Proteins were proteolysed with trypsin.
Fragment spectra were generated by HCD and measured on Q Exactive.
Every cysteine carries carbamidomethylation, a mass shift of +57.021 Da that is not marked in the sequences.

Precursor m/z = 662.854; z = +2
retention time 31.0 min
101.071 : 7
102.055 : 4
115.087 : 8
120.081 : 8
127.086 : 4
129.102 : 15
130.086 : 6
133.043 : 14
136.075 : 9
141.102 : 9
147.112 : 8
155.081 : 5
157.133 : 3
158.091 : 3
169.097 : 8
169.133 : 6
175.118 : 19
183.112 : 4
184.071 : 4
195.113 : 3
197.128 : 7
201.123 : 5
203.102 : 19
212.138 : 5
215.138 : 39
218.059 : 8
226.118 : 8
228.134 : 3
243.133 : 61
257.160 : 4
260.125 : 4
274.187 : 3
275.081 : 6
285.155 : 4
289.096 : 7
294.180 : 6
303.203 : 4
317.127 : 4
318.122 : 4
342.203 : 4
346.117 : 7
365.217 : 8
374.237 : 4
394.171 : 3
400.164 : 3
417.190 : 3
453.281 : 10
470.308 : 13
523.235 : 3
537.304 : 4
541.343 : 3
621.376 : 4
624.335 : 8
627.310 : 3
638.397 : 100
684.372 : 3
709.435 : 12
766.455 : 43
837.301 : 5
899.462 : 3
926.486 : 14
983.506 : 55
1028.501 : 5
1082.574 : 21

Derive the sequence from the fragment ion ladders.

Precursor m/z 662.854, charge 2+, neutral mass 1323.693 Da.

y series (read from the C-terminus; start 19.018, water plus a proton):
y1 175.118: +156.100 = R
y2 274.187: +99.069 = V
y4 470.308: +196.121 = possibly P + V (order not shown)
y5 541.343: +71.035 = A
y6 638.397: +97.054 = P
y7 709.435: +71.038 = A
y8 766.455: +57.020 = G
y9 926.486: +160.031 = C(+57.02)
y10 983.506: +57.020 = G
y11 1082.574: +99.068 = V
MH+ - last y ion: 242.13 = possibly E + L/I, or K + N (order not shown)

The b ladder begins at 1.007 (a proton) and is read from the N-terminus:
b2 243.133: +242.126 = possibly E + L/I, or K + N (order not shown)
b3 342.203: +99.070 = V

So far the sequence reads <242.126>VGCGAPA<196.121>VR, with masses in place of the unread parts.

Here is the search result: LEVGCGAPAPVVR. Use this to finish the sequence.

LE accounts for the 242.126 gap (calc. 242.127).
PV accounts for the 196.121 gap (calc. 196.121).
The whole peptide comes to 1323.697 Da, against 1323.693 measured.

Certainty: secure
Marked peaks: 102.055 = Imm-E; 133.043 = Imm-C(cam); 141.102 = internal AP-CO; 158.091 = y1-NH3; 169.097 = internal AP; 169.133 = internal PV-CO; 175.118 = y1; 197.128 = internal PV; 215.138 = a2; 218.059 = internal GC; 226.118 = internal GAP; 243.133 = b2; 257.160 = y2-NH3; 274.187 = y2; 275.081 = internal GCG; 289.096 = internal CGA; 317.127 = internal VGC; 342.203 = b3; 346.117 = internal GCGA; 365.217 = internal PAPV; 453.281 = y4-NH3; 470.308 = y4; 541.343 = y5; 621.376 = y6-NH3; 638.397 = y6; 709.435 = y7; 766.455 = y8; 926.486 = y9; 983.506 = y10; 1082.574 = y11